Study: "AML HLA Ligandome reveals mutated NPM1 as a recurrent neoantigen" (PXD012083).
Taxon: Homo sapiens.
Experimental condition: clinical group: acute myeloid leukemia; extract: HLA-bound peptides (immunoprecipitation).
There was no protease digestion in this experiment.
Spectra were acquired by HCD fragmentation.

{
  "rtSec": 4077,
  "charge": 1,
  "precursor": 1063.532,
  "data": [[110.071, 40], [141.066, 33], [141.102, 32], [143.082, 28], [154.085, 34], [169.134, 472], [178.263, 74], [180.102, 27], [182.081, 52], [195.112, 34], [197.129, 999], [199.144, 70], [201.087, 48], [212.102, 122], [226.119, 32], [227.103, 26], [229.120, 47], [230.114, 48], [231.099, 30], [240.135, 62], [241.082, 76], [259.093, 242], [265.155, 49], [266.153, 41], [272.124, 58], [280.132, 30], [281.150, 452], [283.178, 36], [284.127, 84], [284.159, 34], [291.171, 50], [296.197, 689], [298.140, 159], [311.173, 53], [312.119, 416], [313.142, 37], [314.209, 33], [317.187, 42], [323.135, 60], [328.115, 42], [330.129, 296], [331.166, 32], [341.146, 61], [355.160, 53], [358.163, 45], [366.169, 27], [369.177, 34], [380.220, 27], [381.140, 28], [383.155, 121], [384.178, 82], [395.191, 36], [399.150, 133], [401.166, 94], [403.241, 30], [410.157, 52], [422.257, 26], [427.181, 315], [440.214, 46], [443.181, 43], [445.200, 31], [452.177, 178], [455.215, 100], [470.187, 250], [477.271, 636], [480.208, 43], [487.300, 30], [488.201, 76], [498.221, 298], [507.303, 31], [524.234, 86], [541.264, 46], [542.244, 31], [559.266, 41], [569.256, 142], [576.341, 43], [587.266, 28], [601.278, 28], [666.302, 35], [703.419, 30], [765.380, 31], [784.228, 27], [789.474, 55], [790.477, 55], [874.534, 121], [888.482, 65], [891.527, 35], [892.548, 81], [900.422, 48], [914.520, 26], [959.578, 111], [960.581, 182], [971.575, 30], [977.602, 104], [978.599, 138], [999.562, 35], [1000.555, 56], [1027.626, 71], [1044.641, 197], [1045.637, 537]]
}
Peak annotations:
182.081  y(1)
281.150  y(2)
380.220  y(3)
477.271  y(4)
576.341  y(5)
259.093  b(2)
330.129  b(3)
401.166  b(4)
488.201  b(5)
587.266  b(6)
470.187  b(5)-H2O
569.256  b(6)-H2O
666.302  b(7)-H2O
765.380  b(8)-H2O
231.099  a(2)
212.102  internal-AAS-H2O
230.114  internal-AAS
272.124  internal-EAA
284.159  internal-SVP
296.197  internal-VPV
Hits:
1) EEAASVPVVY	confident
Elemental formula: C48H74N10O17
Calculated monoisotopic mass: 1062.5233 Da
Backbone bonds with an ion: 8 of 9